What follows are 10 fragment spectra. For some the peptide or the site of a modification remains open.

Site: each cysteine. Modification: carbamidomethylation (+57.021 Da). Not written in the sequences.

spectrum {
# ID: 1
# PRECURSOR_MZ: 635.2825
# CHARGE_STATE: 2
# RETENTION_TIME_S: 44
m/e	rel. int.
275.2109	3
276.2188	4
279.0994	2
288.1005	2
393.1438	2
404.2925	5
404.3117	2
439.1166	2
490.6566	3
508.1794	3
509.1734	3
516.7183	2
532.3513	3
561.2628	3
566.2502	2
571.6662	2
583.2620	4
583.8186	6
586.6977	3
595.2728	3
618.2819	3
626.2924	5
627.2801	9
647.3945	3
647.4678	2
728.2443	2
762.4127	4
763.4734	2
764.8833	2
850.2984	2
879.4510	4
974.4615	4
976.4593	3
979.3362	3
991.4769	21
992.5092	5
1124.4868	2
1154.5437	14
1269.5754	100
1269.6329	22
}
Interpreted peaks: 275.21 (y2) | 532.35 (y4) | 762.41 (y6) | 991.48 (y8) | 1154.54 (y9) | 279.10 (b2) | 393.14 (b3) | 974.46 (y8-NH3) | 1269.58 (prec)
Match: DYNDDDEKKK
Conf.: very strong, 99%
PTMs: none; Explained intensity: 57%; Bonds covered: 6 of 9; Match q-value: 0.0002

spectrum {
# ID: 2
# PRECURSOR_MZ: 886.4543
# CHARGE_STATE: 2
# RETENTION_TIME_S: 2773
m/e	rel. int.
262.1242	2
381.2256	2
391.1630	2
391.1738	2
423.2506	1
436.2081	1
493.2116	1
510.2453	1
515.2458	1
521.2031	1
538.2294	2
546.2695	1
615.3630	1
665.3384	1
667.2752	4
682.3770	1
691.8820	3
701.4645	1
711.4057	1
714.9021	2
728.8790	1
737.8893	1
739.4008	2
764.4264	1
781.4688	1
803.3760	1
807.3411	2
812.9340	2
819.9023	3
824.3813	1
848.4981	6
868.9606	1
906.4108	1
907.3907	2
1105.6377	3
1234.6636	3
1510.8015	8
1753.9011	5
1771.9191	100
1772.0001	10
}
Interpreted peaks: 848.50 (y7) | 1105.64 (y10) | 1234.66 (y11) | 1510.80 (y13) | 391.16 (b3) | 538.23 (b4) | 667.28 (b5) | 682.38 (y12-H2O 2+) | 521.20 (b4-NH3) | 807.34 (b7-H2O) | 906.41 (b8-H2O) | 907.39 (b8-NH3)
Match: FNEFEGTVPKELFSK
Conf.: strong, 90%
PTMs: none; Explained intensity: 19%; Bonds covered: 5 of 14; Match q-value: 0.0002

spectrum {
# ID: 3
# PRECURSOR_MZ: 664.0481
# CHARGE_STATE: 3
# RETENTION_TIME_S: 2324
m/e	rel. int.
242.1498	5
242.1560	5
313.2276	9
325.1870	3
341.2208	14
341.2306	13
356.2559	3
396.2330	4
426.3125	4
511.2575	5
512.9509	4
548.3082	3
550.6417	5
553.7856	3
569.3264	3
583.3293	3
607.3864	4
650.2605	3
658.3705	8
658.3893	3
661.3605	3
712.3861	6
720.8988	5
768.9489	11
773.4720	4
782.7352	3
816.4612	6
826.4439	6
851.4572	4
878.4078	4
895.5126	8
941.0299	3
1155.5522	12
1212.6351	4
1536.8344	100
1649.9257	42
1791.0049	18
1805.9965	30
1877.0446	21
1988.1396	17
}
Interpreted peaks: 569.33 (y4) | 826.44 (y6) | 1212.64 (y10) | 1536.83 (y13) | 1649.93 (y14) | 1806.00 (y16) | 1877.04 (y17) | 242.15 (b3) | 341.22 (b4) | 816.46 (y14-H2O 2+) | 313.23 (a4) | 658.37 (prec-NH3 3+) | 325.19 (int. IPN) | 511.26 (int. PNLAD)
Match: LAGVIPNLADTVEKEHKR
Conf.: strong, 90%
PTMs: none; Explained intensity: 62%; Bonds covered: 8 of 17; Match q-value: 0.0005

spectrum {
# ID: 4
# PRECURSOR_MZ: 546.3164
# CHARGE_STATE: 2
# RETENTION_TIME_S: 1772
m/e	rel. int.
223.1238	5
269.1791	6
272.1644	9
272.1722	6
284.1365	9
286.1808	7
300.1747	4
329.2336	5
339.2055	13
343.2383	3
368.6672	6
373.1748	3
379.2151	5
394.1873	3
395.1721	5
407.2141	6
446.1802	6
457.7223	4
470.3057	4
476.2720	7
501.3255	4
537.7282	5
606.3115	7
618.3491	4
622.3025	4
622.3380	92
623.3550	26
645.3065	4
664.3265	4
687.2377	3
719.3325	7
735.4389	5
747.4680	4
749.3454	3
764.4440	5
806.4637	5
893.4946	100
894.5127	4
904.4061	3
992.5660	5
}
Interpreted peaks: 622.34 (y5) | 735.44 (y6) | 893.49 (y8) | 992.57 (y9) | 470.31 (b5) | 339.21 (b4-H2O)
Match: VVGTLFGSRR
Conf.: moderate, 80%

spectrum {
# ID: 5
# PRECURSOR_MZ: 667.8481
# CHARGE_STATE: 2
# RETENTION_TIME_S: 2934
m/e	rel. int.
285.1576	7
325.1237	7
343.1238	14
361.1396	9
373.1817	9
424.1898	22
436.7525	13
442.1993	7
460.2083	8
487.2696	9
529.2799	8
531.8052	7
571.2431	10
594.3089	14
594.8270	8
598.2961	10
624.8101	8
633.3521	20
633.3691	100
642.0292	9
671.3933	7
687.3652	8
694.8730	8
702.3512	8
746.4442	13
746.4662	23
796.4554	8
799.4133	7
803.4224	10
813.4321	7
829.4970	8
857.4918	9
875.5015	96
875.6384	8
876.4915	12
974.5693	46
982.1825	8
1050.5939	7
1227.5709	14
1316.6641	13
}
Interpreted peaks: 633.37 (y5) | 746.44 (y6) | 875.50 (y7) | 974.57 (y8) | 361.14 (b4) | 460.21 (b5) | 857.49 (y7-H2O) | 594.83 (y11-NH3 2+) | 343.12 (b4-H2O) | 442.20 (b5-H2O) | 571.24 (b6-H2O)
Match: ESGSVEIPEFLK
Conf.: strong, 90%
PTMs: none; Explained intensity: 52%; Bonds covered: 4 of 11; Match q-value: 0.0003

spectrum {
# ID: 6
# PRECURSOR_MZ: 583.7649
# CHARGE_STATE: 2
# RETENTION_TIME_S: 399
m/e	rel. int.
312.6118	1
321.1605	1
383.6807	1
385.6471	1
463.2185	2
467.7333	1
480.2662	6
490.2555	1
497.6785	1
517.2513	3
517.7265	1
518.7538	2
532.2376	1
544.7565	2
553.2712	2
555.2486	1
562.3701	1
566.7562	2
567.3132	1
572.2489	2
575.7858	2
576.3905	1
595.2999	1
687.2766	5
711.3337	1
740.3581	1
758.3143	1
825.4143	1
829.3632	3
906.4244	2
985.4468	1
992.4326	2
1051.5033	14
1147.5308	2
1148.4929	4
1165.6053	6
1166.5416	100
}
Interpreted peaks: 1051.50 (y9) | 572.25 (b5) | 687.28 (b6) | 758.31 (b7) | 321.16 (y2-NH3) | 906.42 (y8-NH3) | 517.25 (y9-H2O 2+) | 517.73 (y9-NH3 2+)
Match: DQGRDDAAYR
Conf.: strong, 90%
PTMs: none; Explained intensity: 16%; Bonds covered: 4 of 9; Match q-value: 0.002

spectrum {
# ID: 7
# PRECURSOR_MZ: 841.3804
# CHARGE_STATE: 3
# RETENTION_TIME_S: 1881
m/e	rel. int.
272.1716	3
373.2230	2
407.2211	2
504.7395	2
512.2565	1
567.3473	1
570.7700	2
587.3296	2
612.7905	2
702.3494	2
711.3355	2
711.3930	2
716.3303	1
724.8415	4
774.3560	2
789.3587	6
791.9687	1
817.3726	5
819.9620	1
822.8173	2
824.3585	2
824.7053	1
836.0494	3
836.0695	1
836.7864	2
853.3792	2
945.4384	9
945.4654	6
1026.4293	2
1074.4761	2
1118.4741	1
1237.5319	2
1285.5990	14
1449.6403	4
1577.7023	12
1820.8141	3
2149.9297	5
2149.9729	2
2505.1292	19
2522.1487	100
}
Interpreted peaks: 272.17 (y2) | 373.22 (y3) | 587.33 (y5) | 702.35 (y6) | 817.37 (y7) | 945.44 (y8) | 1074.48 (y9) | 1237.53 (y10) | 774.36 (y19 3+) | 512.26 (b9 2+) | 1285.60 (b11) | 724.84 (b12 2+) | 1577.70 (b13) | 789.36 (b13 2+) | 853.38 (b14 2+) | 1820.81 (b15) | 2149.93 (b18) | 716.33 (b12-NH3 2+)
Match: SNHGKEQIEDFYEQDDDVTPR
Conf.: strong, 90%
PTMs: none; Explained intensity: 33%; Bonds covered: 10 of 20; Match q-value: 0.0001

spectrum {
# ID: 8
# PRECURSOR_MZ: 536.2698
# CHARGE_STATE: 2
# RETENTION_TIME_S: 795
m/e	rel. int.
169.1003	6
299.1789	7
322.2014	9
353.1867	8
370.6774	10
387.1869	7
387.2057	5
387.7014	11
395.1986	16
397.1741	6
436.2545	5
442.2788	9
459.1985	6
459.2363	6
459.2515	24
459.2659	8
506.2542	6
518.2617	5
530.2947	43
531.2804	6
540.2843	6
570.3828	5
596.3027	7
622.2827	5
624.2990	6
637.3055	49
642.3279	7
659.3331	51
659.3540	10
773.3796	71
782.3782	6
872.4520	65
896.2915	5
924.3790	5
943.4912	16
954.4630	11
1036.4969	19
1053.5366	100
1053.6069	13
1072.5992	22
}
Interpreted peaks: 459.25 (y3) | 530.29 (y4) | 659.33 (y5) | 773.38 (y6) | 387.19 (y6 2+) | 872.45 (y7) | 943.49 (y8) | 299.18 (b3)
Match: QAVNEAHFR
Conf.: very strong, 99%
PTMs: none; Explained intensity: 42%; Bonds covered: 6 of 8; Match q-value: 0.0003

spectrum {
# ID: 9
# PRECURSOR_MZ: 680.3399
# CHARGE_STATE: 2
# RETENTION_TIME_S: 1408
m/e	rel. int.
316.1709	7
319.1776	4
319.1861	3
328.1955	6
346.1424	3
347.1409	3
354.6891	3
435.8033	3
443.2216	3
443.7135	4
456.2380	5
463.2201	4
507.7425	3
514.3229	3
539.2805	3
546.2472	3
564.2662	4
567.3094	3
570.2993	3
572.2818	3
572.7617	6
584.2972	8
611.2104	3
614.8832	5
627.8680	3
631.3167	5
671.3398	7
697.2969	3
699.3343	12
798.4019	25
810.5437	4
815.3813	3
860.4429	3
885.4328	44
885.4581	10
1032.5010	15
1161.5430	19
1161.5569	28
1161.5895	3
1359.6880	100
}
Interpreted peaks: 319.18 (y3) | 456.24 (y4) | 584.30 (y5) | 699.33 (y6) | 798.40 (y7) | 885.43 (y8) | 443.22 (y8 2+) | 1032.50 (y9) | 1161.54 (y10) | 328.20 (b3) | 507.74 (y9-H2O 2+) | 572.76 (y10-NH3 2+) | 671.34 (prec-H2O 2+) | 1359.69 (prec)
Match: VVEFSVDQHGSR
Conf.: very strong, 99%
PTMs: none; Explained intensity: 68%; Bonds covered: 8 of 11; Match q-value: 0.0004

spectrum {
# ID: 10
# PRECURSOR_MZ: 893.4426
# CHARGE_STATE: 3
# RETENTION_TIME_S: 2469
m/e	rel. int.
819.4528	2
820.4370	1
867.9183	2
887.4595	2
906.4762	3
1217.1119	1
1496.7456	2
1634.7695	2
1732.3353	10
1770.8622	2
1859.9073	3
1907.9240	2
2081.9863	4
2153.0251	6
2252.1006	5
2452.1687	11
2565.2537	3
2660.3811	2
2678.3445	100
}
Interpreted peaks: 819.45 (y7) | 906.48 (y8) | 1770.86 (y15) | 1907.92 (y16) | 2081.99 (y18) | 2153.03 (y19) | 2252.10 (y20) | 2452.17 (y22) | 2565.25 (y23) | 1496.75 (b14) | 1859.91 (b17) | 1217.11 (b22 2+) | 887.46 (prec-H2O 3+) | 2678.34 (prec)
Match: LLAEVASSHSRDTEFESPYALEAR
Conf.: strong, 90%
PTMs: none; Explained intensity: 89%; Bonds covered: 11 of 23; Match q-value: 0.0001

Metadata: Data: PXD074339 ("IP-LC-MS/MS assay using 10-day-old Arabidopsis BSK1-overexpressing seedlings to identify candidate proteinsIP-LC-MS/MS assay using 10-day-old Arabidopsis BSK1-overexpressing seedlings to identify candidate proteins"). This sample is of Arabidopsis thaliana origin. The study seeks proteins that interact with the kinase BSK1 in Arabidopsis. Sample conditions: material: seedlings; time: 10 days; extract: anti-GFP immunoprecipitation. Enzyme used for proteolysis: trypsin. Instrument: timsTOF Pro; fragmentation: CID.